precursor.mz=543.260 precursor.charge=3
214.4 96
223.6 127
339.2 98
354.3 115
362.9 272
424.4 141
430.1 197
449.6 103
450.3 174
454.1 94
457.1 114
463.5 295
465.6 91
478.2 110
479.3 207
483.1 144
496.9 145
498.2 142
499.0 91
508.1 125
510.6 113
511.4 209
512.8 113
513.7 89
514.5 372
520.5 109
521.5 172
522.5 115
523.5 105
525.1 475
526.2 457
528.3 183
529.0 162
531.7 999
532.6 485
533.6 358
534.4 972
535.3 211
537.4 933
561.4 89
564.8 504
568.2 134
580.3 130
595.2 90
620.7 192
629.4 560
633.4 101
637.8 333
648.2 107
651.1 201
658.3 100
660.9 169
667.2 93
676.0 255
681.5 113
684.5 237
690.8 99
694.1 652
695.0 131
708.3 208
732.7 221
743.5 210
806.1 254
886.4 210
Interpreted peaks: 561.4 -> y4, 514.5 -> y8++, 564.8 -> y9++ +T, 629.4 -> y10++ +E, 694.1 -> y11++ +E, 534.4 -> b9++, 525.1 -> b9-H2O++, 537.4 -> parent-H2O+++
Peptide matches:
#1 QIEETTSDYDRE(me)K (40%)
#2 QIEETTSDYDR(me)EK (35%)
#3 QIEETTSDYD(me)REK (10%)
The fragments leave the site open.

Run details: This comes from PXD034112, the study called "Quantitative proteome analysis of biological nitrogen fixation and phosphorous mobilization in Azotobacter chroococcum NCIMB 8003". Sample details: organism: Azotobacter chroococcum; strain: NCIMB 8003; material: cells. Proteins were proteolysed with trypsin. Fragmentation: CID; instrument: Orbitrap Fusion. Low-resolution MS/MS; allow 0.5 m/z on fragment masses.